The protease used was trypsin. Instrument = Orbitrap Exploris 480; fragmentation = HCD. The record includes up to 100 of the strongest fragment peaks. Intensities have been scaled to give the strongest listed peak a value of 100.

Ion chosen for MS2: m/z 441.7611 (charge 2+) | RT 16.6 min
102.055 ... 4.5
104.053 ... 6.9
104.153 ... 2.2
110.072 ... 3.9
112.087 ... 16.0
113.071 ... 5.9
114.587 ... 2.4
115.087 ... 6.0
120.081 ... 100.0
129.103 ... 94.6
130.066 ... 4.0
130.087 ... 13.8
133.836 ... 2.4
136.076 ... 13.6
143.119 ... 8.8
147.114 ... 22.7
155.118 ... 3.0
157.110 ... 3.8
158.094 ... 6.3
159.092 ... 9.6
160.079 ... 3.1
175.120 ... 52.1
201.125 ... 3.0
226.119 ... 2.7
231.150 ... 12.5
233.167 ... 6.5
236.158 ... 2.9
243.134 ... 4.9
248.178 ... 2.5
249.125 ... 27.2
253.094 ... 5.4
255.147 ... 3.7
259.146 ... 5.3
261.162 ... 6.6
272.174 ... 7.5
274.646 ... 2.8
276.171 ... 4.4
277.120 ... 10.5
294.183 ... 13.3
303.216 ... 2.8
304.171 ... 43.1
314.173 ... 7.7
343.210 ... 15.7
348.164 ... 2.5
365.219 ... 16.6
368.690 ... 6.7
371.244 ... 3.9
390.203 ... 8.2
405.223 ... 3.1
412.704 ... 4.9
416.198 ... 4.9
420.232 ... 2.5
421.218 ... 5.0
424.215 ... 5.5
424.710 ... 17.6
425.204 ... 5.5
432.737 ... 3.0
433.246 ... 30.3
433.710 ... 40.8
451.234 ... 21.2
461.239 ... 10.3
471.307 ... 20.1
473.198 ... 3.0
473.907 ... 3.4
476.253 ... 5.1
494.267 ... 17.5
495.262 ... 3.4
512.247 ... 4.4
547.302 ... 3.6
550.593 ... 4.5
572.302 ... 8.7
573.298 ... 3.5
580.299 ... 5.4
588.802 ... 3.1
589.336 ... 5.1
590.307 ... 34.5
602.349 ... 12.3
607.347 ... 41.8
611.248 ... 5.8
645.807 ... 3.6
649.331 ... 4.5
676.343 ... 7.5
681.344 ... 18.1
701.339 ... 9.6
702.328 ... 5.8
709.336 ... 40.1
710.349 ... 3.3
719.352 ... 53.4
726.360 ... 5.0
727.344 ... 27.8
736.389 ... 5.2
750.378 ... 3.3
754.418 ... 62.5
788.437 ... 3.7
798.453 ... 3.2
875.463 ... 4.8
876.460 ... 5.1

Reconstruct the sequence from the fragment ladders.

Given a precursor m/z of 441.7611 and a charge of 2+, the neutral mass equals 881.508 Da.

y series, C-terminal end first, starting from the mass of water plus a proton (19.018):
y1 147.114: +128.096 = K
y2 294.183: +147.069 = F
y3 365.219: +71.036 = A
y4 494.267: +129.048 = E
y5 607.347: +113.080 = L/I
y6 754.418: +147.071 = F
Step from the final y ion to the whole peptide (MH+): 128.10 = K

b series read N-terminus first; origin at a proton (1.007):
b2 276.171: +275.164 = possibly F + K (order not shown)
b 589.336: +313.165 = an unread stretch
Whole peptide (MH+, less water) minus the last b ion: 275.17 = possibly F + K (order not shown)

Peptide: KFIEAFK | calculated mass: 881.501 Da. The steps do not tell L from I, so the letters chosen there are not shown by the ladders.

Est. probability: 0.99
Peak identities:
imm E 102.055
imm F 120.081
y_1-H2O 129.103
y_1-NH3 130.087
y_1 147.114
a_2 248.178
b_2-NH3 259.146
b_2 276.171
y_2 294.183
y_5++ 304.171
int IEA 314.173
y_3 365.219
b_3-H2O 371.244
int FIE 390.203
parent-NH3++ 433.246
int FIEA 461.239
y_4-H2O 476.253
y_4 494.267
b_5-NH3 572.302
b_5 589.336
y_5 607.347
y_6 754.418
Apparently also in the isolation window: LDDKDHYSWMKAPR, charge 4, m/z 441.22; its peaks: y_1 175.120, y_2 272.174, y_3 343.210, y_4 471.307, y_5 602.349, y_7 875.463